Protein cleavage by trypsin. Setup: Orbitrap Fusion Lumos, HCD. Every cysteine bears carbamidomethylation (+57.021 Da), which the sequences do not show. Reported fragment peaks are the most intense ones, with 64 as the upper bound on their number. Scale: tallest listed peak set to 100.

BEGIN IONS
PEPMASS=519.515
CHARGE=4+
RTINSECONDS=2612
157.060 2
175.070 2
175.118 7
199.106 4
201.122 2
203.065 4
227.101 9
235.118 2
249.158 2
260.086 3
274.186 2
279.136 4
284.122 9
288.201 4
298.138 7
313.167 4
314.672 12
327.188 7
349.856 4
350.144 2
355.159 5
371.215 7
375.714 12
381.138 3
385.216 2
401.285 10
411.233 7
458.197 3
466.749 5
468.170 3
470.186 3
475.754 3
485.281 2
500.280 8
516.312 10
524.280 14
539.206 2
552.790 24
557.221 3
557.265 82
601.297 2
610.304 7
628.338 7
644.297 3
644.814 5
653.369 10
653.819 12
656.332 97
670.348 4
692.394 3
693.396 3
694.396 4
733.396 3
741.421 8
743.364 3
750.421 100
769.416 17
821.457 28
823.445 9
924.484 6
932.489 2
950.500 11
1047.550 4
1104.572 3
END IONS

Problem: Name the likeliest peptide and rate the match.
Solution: VERGDVISDGPEAPHDILR 99%

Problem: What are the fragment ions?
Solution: 750.421 y6 | 656.332 b6 | 557.265 b5 | 821.457 y7 | 552.790 y10(2+) | 769.416 b7 | 524.280 y9(2+) | 375.714 y6(2+) | 653.819 y12(2+) | 950.500 y8 | 401.285 y3 | 653.369 y5 | 516.312 y4 | 227.101 int. PE | 284.122 int. GPE | 741.421 a7 | 327.188 y5(2+) | 411.233 y7(2+) | 175.118 y1 | 298.138 int. PEA | 610.304 y11(2+) | 628.338 a6 | 355.159 int. GPEA | 466.749 y8-H2O(2+) | 644.814 y12-H2O(2+) | 288.201 y2 | 279.136 b5(2+) | 203.065 int. SD | 349.856 y9(3+) | 199.106 int. PE-CO | 1047.550 y9 | 458.197 int. ERGD | 475.754 y8(2+) | 733.396 y6-NH3 | 1104.572 y10 | 260.086 int. SDG | 385.216 b3 | 932.489 y8-H2O | 201.122 a2 | 235.118 int. PH | 601.297 y11-H2O(2+) | 350.144 int. PHD | 175.070 int. SD-CO

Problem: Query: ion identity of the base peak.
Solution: Assignment for m/z 750.421: y6, i.e. the last 6 residues (PHDILR), charge 1+.

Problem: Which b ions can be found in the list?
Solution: b3, b5, b6 and b7.

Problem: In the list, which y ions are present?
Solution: y1, y2, y3, y4, y5, y6, y7, y8, y9, y10, y11 and y12.

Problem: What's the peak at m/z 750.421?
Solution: The peak at m/z 750.421 belongs to y6, i.e. the last 6 residues (PHDILR), charge 1+.